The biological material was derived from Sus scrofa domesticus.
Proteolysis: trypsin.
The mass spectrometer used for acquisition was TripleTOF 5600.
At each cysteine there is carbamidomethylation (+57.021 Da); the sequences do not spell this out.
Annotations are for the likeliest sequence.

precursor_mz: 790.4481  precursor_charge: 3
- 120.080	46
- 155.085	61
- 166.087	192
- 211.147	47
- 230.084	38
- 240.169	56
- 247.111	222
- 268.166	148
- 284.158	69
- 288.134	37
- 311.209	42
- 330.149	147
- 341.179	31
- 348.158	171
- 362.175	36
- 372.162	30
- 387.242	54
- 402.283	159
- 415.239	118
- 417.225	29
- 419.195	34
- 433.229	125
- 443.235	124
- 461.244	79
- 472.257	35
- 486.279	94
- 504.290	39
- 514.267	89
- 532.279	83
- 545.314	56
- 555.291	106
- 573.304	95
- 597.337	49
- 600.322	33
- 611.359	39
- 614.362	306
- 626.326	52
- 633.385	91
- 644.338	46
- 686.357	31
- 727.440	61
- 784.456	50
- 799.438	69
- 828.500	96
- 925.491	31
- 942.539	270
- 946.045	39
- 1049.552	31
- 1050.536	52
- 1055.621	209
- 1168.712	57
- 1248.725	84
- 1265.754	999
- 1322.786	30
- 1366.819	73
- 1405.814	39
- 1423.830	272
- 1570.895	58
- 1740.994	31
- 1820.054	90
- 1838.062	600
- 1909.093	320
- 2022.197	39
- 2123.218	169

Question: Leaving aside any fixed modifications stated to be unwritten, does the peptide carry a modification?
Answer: Yes. Modification entry: oxidation on M2.

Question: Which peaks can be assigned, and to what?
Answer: 402.283 [y3], 614.362 [y5], 727.440 [y6], 828.500 [y7], 942.539 [y8], 1055.621 [y9], 1168.712 [y10], 1265.754 [y11], 633.385 [y11²⁺], 1366.819 [y12], 1423.830 [y13], 1570.895 [y14], 1740.994 [y16], 1838.062 [y17], 1909.093 [y18], 2022.197 [y19], 2123.218 [y20], 247.111 [b2], 348.158 [b3], 461.244 [b4], 532.279 [b5], 686.357 [b7], 799.438 [b8], 597.337 [y5-NH3], 1248.725 [y11-NH3], 1405.814 [y13-H2O], 1820.054 [y17-H2O], 946.045 [y18-H2O²⁺], 330.149 [b3-H2O], 443.235 [b4-H2O], 514.267 [b5-H2O], 268.166 [int. PGL], 362.175 [int. M[Oxidation]TI], 472.257 [int. PGLFG], 573.304 [int. PGLFGT], 120.080 [imm(F)]

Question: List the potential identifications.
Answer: VM[Oxidation]TIAPGLFGTPLLNTLPDKVR 99%